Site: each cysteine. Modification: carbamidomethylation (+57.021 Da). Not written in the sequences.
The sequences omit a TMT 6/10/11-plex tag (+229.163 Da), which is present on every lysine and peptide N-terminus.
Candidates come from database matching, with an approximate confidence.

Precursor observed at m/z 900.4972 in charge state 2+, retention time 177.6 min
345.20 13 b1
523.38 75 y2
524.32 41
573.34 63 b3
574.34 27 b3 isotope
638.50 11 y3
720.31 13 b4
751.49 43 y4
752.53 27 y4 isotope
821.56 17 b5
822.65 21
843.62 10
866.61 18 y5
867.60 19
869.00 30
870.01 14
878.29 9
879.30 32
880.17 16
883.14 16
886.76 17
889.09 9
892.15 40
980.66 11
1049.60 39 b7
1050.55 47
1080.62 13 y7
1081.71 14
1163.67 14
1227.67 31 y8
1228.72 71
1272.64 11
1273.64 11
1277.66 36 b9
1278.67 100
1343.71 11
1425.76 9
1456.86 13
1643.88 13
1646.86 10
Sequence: DLDFTIDLDFK
Match probability: 0.99
Chemical formula: C78[13C]8H132N14[15N]2O25; Calculated monoisotopic mass: 1798.9759 Da; Mass error: +2.2 ppm; Share of listed intensity explained: 41%; Bonds covered: 8 of 10; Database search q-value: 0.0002; Precursor neutral mass: 1798.980 Da; Order not shown by the fragments: L2-D3, F10-K11

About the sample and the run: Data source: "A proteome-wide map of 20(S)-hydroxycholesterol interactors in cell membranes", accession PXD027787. This sample is of Mus musculus origin. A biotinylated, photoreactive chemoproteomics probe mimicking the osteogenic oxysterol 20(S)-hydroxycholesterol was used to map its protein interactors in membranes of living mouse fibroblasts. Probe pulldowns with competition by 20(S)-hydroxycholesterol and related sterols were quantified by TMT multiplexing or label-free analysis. Experimental condition: strain: NIH3T3; material: cell lysate; extract: biotinylated 20(S)-hydroxycholesterol probe pulldown; method: TMT6plex labelling, real-time search. Proteins were proteolysed with trypsin. Fragmentation | CID. The fragment scans are low resolution (about ±0.5 m/z).